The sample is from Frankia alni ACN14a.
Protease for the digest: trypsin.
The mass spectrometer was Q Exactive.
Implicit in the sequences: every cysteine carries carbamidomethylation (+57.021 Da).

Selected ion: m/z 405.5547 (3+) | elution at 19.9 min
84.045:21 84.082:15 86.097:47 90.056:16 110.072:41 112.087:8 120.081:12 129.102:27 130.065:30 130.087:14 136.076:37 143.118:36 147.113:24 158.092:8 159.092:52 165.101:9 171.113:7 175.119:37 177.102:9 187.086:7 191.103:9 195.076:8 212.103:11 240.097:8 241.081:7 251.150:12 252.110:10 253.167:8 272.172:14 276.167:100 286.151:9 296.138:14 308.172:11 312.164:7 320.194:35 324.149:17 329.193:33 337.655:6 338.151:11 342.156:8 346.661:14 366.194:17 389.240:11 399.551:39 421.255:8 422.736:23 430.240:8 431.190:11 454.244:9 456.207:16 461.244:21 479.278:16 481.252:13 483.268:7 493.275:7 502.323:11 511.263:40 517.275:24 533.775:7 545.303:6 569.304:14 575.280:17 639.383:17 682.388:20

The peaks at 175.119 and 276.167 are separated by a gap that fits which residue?
The gap equals 101.048 and corresponds to threonine (T), which has a residue mass of 101.048.

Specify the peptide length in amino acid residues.
The peptide has 10 residues.

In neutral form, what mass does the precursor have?
The m/z less the proton mass (1.00728), all multiplied by 3, is 1213.642 Da.

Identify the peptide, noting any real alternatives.
QELLRPSDTR (99%)

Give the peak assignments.
m/z 84.045: immonium E-H2O
m/z 86.097: immonium L/I
m/z 112.087: immonium R-NH3
m/z 158.092: y1-NH3
m/z 175.119: y1
m/z 240.097: b2-H2O
m/z 241.081: b2-NH3
m/z 276.167: y2
m/z 366.194: y6(2+)
m/z 399.551: precursor-H2O(3+)
m/z 422.736: y7(2+)
m/z 461.244: b8-H2O(2+)
m/z 479.278: y8(2+)
m/z 575.280: y5
Further peaks fit a co-eluting peptide: AVHLLEK, 2+, precursor 405.25. Ions: y1 147.113, b2 171.113, b3 308.172, y3 389.240, b4 421.255, y4 502.323, y5 639.383